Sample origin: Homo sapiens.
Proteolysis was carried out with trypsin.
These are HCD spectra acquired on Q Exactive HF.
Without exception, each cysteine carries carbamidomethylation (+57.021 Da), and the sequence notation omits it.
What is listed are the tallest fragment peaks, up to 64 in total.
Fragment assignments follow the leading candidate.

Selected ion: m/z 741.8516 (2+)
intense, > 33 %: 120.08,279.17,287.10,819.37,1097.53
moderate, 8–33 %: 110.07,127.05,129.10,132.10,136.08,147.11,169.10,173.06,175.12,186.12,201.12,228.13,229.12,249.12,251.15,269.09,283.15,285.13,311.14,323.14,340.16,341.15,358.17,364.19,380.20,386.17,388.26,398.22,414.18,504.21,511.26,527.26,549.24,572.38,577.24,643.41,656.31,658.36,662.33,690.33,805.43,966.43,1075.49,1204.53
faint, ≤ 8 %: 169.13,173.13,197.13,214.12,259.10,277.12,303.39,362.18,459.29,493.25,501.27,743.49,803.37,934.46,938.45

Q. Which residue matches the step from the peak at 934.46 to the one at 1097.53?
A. Here the gap is 163.07, a match for tyrosine (Y) with its residue mass of 163.06.

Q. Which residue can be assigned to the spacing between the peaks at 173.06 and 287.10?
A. Measured gap 114.04 versus residue mass 114.04: a match to asparagine (N).

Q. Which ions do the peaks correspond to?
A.
132.10	y1 +L
279.17	y2 +F
658.36	y5 +HLE
805.43	y6 +F
934.46	y7 +E
1097.53	y8 +Y
173.06	b2 +GD
287.10	b3 +N
386.17	b4 +V
1075.49	b9
1204.53	b10 +E
269.09	b3-H2O
259.10	a3
358.17	a4
362.18	int. HLE-H2O
380.20	int. HLE
398.22	int. FHL
414.18	int. EFH
527.26	int. EFHL
577.24	int. YEFH
110.07	immonium H
120.08	immonium F
136.08	immonium Y

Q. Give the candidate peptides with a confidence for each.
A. GDNVYEFHLEFL
Confidence: 0.99

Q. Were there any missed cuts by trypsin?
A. No missed sites.

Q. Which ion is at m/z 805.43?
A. It is y6 at m/z 805.43: the last 6 residues (FHLEFL), charge 1+.

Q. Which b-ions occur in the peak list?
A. b2, b3, b4, b9 and b10.

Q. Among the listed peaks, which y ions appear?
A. y1, y2, y5, y6, y7 and y8.